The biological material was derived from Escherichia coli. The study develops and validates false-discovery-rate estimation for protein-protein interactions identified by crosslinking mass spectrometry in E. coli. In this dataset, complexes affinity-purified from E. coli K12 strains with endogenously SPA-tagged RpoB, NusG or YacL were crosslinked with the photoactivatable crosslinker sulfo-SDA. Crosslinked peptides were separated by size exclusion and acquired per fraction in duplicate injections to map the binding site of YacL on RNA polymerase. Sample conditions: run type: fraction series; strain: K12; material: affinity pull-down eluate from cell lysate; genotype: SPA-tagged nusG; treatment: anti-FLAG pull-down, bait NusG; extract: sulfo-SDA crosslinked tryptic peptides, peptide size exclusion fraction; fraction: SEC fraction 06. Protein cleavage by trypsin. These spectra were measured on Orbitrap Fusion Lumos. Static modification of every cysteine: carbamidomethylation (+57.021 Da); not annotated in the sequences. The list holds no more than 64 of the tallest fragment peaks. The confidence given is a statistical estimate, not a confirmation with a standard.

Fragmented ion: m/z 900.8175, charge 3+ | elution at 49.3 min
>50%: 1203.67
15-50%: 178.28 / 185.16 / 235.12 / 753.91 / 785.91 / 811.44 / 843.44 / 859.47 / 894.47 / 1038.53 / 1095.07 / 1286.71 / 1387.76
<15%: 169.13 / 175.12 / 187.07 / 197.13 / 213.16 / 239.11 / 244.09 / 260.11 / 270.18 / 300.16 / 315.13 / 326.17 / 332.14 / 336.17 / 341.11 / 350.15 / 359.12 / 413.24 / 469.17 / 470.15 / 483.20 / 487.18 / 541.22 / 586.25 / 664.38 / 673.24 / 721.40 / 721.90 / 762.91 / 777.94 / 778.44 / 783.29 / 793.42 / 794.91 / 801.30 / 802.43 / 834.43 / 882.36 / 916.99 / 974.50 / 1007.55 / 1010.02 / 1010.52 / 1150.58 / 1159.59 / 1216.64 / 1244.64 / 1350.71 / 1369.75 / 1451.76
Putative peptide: VLGLELGADDYLPKPFNDRELVAR - secure
Elemental formula: C122H194N32O37
Monoisotopic mass: 2699.4283 Da
Mass error: +0.9 ppm
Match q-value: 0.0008
Organism: Escherichia coli
Matched peaks: y1 = 175.12; a2 = 185.16; b2 = 213.16; internal GAD = 244.09; b3 = 270.18; internal GLE = 300.16; internal GADD = 359.12; internal LGLE = 413.24; y12²⁺ = 721.40; y12²⁺+i = 721.90; y13²⁺ = 777.94; y13²⁺+i = 778.44; y14²⁺ = 859.47; y15²⁺ = 916.99; y16²⁺ = 974.50; y17²⁺ = 1010.02; y17²⁺+i = 1010.52; y18²⁺ = 1038.53; y19²⁺ = 1095.07; y20-H2O²⁺ = 1150.58; y20²⁺ = 1159.59; y10 = 1216.64; y22²⁺ = 1244.64